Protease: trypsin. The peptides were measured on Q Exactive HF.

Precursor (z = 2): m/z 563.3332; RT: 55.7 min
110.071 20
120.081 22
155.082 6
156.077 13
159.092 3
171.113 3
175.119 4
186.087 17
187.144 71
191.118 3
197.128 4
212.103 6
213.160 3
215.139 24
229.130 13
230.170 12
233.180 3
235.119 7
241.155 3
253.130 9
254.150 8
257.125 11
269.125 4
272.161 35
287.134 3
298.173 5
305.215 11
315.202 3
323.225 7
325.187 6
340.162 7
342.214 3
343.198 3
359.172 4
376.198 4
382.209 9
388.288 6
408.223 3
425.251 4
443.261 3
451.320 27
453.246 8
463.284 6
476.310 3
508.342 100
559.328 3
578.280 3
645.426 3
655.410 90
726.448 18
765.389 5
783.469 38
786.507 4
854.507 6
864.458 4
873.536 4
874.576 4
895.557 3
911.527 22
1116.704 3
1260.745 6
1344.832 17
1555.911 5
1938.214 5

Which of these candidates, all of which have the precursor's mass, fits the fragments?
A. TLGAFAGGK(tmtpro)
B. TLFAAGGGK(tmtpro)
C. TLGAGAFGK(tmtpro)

C, which is TLGAGAFGK(tmtpro). Matching b and y ions: 8 for A, 4 for B and 10 for C.

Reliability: 0.99
What each peak is:
- 120.081: immonium F
- 171.113: internal LG
- 186.087: internal GAG
- 187.144: a2
- 197.128: b2-H2O
- 215.139: b2
- 254.150: b3-H2O
- 257.125: internal GAGA
- 272.161: b3
- 305.215: cleaved tag
- 315.202: a4
- 325.187: b4-H2O
- 343.198: b4
- 382.209: b5-H2O
- 451.320: y1
- 453.246: b6-H2O
- 508.342: y2
- 655.410: y3
- 726.448: y4
- 783.469: y5
- 854.507: y6
- 911.527: y7